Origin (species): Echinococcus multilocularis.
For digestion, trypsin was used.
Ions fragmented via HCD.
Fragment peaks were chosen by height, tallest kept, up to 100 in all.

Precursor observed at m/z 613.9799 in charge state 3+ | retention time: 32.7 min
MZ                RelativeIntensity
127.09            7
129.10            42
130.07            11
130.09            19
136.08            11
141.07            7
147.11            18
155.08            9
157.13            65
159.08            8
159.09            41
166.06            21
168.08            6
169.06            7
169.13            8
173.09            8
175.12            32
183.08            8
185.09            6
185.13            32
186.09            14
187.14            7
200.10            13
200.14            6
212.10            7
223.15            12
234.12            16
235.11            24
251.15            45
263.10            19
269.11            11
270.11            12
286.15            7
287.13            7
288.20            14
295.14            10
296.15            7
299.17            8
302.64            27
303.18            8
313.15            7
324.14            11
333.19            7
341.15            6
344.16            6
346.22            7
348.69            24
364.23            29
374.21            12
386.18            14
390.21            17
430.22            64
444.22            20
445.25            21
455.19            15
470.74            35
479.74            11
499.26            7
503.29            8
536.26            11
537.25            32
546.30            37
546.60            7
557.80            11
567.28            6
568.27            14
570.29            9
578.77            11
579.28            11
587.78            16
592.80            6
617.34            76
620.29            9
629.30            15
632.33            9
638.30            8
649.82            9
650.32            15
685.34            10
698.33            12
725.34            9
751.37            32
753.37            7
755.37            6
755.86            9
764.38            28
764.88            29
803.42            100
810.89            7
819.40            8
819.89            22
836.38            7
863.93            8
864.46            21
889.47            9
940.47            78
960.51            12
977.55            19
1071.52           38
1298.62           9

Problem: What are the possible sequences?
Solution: LAQGTANLMHWATAAQR
Match confidence: 99%

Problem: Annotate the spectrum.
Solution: internal GT-H2O at 141.07 | internal TA-H2O at 155.08 | a2 at 157.13 | internal GT at 159.08 | immonium W at 159.09 | internal TA at 173.09 | y1 at 175.12 | b2 at 185.13 | internal QG at 186.09 | internal AQ at 200.10 | internal MH at 269.11 | y2-NH3 at 286.15 | internal QGT at 287.13 | internal HW-CO at 296.15 | internal ANL at 299.17 | y2 at 303.18 | internal HW at 324.14 | internal GTAN at 344.16 | y3 at 374.21 | y4 at 445.25 | internal MHW at 455.19 | y8^2 at 470.74 | y9^2 at 536.26 | y5 at 546.30 | internal LMHW at 568.27 | y10^2 at 592.80 | y6 at 617.34 | y11^2 at 649.82 | y12^2 at 685.34 | y14-H2O^2 at 755.37 | y14-NH3^2 at 755.86 | y14^2 at 764.38 | y14^2 M+1 at 764.88 | y7 at 803.42 | y15-H2O^2 at 819.40 | y15-NH3^2 at 819.89 | y16^2 at 863.93 | y8 at 940.47 | y9 at 1071.52